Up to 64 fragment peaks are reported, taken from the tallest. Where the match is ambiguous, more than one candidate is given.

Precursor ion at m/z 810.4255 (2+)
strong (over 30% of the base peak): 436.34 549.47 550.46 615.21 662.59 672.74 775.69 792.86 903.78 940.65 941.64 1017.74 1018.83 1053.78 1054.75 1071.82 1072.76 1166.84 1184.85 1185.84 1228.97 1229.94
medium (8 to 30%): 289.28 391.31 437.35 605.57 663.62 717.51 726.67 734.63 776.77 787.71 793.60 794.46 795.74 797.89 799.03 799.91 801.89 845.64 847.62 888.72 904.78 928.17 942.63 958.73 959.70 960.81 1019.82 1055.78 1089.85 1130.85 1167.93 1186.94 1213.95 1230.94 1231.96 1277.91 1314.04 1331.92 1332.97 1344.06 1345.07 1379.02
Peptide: EFDPLDQLLLFNR - 99%
Chemical formula: C75H114N18O22
Calculated monoisotopic mass: 1618.8355 Da
Precursor mass error: +0.6 ppm
Cleavages seen: 8 of 12
Peaks accounted for:
289.28 y2 +NR
436.34 y3 +F
549.47 y4 +L
662.59 y5 +L
775.69 y6 +L
903.78 y7 +Q
1228.97 y10 +PLD
615.21 y10^2
1344.06 y11 +D
672.74 y11^2
717.51 b6
845.64 b7 +Q
958.73 b8 +L
1071.82 b9 +L
1184.85 b10 +L
1331.92 b11 +F
940.65 b8-H2O
1053.78 b9-H2O
1166.84 b10-H2O
801.89 precursor-H2O^2
437.35 y3 13C
550.46 y4 13C
904.78 y7 13C
941.64 b8-H2O 13C
959.70 b8 13C
1054.75 b9-H2O 13C
1072.76 b9 13C
1167.93 b10-H2O 13C
1185.84 b10 13C
1229.94 y10 13C
1332.97 b11 13C

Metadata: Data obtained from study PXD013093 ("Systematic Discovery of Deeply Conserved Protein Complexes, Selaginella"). Origin (species): Selaginella moellendorffii. Recorded for this sample: run type: fraction series; material: green tissue; extract: native protein extract, size exclusion chromatography; fraction: SEC fraction 23. enzyme=trypsin. Which instrument? Orbitrap Fusion Lumos. MS2 resolution: low (0.5 m/z tolerance).